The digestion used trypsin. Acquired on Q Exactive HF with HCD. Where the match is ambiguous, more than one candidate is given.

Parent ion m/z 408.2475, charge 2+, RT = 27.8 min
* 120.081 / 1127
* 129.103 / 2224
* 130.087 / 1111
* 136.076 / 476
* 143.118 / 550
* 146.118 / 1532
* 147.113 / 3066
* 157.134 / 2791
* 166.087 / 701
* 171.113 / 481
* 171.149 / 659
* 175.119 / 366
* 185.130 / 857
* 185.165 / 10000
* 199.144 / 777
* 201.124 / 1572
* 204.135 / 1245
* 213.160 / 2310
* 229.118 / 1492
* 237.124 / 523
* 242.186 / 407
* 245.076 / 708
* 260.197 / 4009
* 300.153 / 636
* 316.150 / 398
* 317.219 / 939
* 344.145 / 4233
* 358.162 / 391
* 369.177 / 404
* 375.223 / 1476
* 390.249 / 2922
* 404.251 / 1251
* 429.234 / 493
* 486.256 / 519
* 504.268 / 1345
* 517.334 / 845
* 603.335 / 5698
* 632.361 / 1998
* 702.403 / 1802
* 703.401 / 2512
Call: LVVEDLK (high, 99%)
Mods: none | Molecular formula: C37H66N8O12 | Explained intensity: 66% | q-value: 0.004
What each peak is:
147.113: y(1)
260.197: y(2)
375.223: y(3)
504.268: y(4)
603.335: y(5)
702.403: y(6)
213.160: b(2)
129.103: y(1)-H2O
130.087: y(1)-NH3
242.186: y(2)-H2O
486.256: y(4)-H2O
185.165: a(2)
171.149: VV-CO internal
199.144: VV internal
201.124: VE-CO internal
229.118: VE internal
245.076: ED internal
344.145: VED internal
358.162: EDL internal